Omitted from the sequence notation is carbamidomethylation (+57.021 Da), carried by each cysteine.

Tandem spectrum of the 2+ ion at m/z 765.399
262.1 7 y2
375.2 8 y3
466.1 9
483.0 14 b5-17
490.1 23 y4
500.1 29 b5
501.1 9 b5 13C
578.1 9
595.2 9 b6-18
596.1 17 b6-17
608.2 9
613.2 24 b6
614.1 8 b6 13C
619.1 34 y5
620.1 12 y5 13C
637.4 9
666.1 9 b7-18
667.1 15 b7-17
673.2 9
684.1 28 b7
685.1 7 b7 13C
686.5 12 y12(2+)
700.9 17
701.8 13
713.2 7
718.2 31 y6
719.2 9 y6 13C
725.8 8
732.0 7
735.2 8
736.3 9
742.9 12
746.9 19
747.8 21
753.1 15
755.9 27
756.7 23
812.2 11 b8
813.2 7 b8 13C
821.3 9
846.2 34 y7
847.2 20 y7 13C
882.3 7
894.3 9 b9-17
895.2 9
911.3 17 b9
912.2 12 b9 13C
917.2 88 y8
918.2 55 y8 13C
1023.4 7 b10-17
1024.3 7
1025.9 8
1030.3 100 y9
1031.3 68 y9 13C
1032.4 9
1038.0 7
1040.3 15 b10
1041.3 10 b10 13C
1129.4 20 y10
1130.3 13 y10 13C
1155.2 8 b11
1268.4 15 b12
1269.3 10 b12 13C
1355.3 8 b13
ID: ASNQVIAQVEDLSR
Estimated confidence: high
Mods: none
Calculated mass: 1528.7845 Da
Matched intensity: 74%
Bond coverage: 11 of 13
Protein's organism: Ceratopteris richardii
Precursor neutral mass: 1528.783 Da

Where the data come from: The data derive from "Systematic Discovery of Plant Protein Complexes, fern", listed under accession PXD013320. The biological source of the sample is Ceratopteris richardii. Recorded for this sample: run type: fraction series; material: frond extract; extract: native extract, size exclusion chromatography. The enzyme used for digestion was trypsin. Instrument used: Orbitrap Fusion. Expect fragment mass errors of up to 0.5 m/z.